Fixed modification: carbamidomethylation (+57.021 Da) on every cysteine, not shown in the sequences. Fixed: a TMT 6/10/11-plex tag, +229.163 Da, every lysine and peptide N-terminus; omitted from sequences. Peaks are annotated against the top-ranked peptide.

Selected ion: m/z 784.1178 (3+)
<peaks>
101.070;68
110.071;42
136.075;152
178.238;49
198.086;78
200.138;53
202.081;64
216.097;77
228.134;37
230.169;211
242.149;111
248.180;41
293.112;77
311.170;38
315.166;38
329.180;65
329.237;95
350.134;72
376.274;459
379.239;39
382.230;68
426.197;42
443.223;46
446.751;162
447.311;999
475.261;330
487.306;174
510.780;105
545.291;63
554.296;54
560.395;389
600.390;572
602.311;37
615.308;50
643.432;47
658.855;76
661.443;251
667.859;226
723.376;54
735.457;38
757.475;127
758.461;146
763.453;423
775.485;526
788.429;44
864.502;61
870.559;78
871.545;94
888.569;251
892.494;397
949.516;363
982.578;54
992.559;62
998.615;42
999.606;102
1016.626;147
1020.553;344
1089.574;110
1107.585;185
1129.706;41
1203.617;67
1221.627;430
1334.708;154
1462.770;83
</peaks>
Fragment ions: 447.311 is y2; 600.390 is b4; 775.485 is y5; 376.274 is y1; 1221.627 is b10; 763.453 is b5; 892.494 is b6; 560.395 is y3; 949.516 is b7; 1020.553 is b8; 888.569 is y6; 661.443 is y4; 230.169 is intact tag; 1107.585 is b9; 487.306 is b3; 1334.708 is b11; 136.075 is imm. Y; 1016.626 is y7; 758.461 is y5-NH3; 757.475 is y5-H2O; 242.149 is internal-IQ; 1089.574 is b9-H2O; 999.606 is y7-NH3; 329.237 is b1; 871.545 is y6-NH3; 1462.770 is b12; 198.086 is internal-NT-H2O; 870.559 is y6-H2O; 216.097 is internal-NT; 293.112 is internal-YE; 350.134 is internal-YEG; 101.070 is imm. Q; 1203.617 is b10-H2O; 329.180 is internal-LNT; 202.081 is internal-SN; 992.559 is a8; 864.502 is a6; 200.138 is internal-NI-CO; 643.432 is y4-H2O; 443.223 is internal-SNIQ; 998.615 is y7-H2O; 1129.706 is y8; 379.239 is y5-H2O++; 735.457 is a5; 315.166 is internal-SNI; 311.170 is internal-LNT-H2O; 228.134 is internal-NI
Possible identities:
* VGTIYEGASNIQLNTIAK | confident
Precursor mass error: +0.3 ppm
Share of listed intensity explained: 85%
Backbone bonds with an ion: 16 of 17
Protein: Short/branched chain specific acyl-CoA dehydrogenase, mitochondrial (ACADSB, A0ABI7X857)
Location: 445-462
Residues the ladder does not order: G2-T3

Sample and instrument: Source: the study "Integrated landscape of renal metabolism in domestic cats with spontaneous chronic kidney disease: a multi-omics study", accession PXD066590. The analysed material came from Felis catus. Sample details: material: kidney cortex. Cleavage enzyme: trypsin. Source instrument: Orbitrap Fusion Lumos.